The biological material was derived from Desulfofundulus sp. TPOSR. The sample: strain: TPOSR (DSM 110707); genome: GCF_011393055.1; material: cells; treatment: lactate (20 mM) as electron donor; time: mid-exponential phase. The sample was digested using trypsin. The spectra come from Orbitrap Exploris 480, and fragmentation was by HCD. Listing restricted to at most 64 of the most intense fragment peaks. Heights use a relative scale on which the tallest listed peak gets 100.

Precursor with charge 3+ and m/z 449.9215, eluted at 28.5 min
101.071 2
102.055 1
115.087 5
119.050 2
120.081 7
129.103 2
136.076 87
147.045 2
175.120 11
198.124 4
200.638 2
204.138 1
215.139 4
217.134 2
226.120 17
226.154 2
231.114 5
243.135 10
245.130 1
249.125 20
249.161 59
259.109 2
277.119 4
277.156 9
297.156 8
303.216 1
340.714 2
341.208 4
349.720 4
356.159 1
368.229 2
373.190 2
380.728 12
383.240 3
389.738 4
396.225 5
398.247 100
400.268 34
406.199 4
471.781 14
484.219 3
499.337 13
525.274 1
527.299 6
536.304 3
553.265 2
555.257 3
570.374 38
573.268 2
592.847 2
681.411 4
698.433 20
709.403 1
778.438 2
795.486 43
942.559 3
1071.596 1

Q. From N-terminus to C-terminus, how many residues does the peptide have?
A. 11 residues in total.

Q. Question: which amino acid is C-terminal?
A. Arginine, i.e. R.

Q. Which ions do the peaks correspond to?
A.
- y1 +R, 175.120
- y2 +K, 303.216
- y3 +P, 400.268
- y3++, 200.638
- y4 +V, 499.337
- y5 +A, 570.374
- y6 +Q, 698.433
- y6++, 349.720
- y7 +P, 795.486
- y7++, 398.247
- y8 +F, 942.559
- y8++, 471.781
- y9 +E, 1071.596
- y9++, 536.304
- y10++ +I, 592.847
- b2 +YI, 277.156
- b3 +E, 406.199
- b4 +F, 553.265
- y3-NH3, 383.240
- y6-NH3, 681.411
- y6-NH3++, 341.208
- y9-H2O++, 527.299
- a2, 249.161
- a4, 525.274
- internal-PQ-CO, 198.124
- internal-IE-CO, 215.139
- internal-FP-CO, 217.134
- internal-PQ, 226.120
- internal-PK, 226.154
- internal-IE, 243.135
- internal-FP, 245.130
- internal-EF-CO, 249.125
- internal-EF-H2O, 259.109
- internal-EF, 277.119
- internal-PQA, 297.156
- internal-FPQ, 373.190
- internal-PQAV, 396.225
- imm Q, 101.071
- imm E, 102.055
- imm F, 120.081
- imm Y, 136.076

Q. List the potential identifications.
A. YIEFPQAVPKR
Confidence in the match: 0.99